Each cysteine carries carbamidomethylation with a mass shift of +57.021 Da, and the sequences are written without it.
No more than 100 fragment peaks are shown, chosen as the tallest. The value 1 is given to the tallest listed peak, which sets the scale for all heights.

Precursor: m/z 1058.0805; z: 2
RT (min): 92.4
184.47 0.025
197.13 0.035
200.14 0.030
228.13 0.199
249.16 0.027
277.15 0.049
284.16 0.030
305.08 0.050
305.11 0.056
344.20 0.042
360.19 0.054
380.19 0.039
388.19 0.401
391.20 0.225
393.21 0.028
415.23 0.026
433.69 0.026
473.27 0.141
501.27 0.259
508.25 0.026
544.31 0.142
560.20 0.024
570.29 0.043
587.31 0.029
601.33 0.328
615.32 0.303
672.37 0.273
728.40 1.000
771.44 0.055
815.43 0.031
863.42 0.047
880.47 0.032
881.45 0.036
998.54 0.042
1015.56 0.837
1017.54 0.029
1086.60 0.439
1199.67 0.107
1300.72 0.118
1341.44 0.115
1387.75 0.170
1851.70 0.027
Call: [Gln->pyro-Glu]-QLYLNLSTLAPFVAGPNSVK 0.99
Modified residues: cyclisation to pyroglutamate on the N-terminus
Formula: C99H155N23O28
Matched intensity: 89%
Bonds covered: 12 of 19
Species: Sordaria macrospora
Neutral mass: 2114.146 Da
Peaks accounted for: 544.31 -> y5; 601.33 -> y6 +G; 672.37 -> y7 +A; 771.44 -> y8 +V; 1015.56 -> y10 +PF; 1086.60 -> y11 +A; 1199.67 -> y12 +L; 1300.72 -> y13 +T; 1387.75 -> y14 +S; 388.19 -> b3 +[Gln->pyro-Glu]-QLY; 501.27 -> b4 +L; 615.32 -> b5 +N; 728.40 -> b6 +L; 815.43 -> b7 +S; 998.54 -> y10-NH3; 197.13 -> a2; 360.19 -> a3; 473.27 -> a4; 587.31 -> a5; 200.14 -> internal-LN-CO; 228.13 -> internal-LN; 249.16 -> internal-LY-CO; 277.15 -> internal-LY; 344.20 -> internal-PFV; 391.20 -> internal-YLN; 415.23 -> internal-APFV

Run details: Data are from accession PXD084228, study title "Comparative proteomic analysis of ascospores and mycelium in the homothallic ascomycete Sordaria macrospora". The sample material stems from Sordaria macrospora. The sample: genotype: wild type; medium: SWG medium. Proteins were subjected to digestion with trypsin. Spectra were recorded on Q Exactive HF using HCD fragmentation.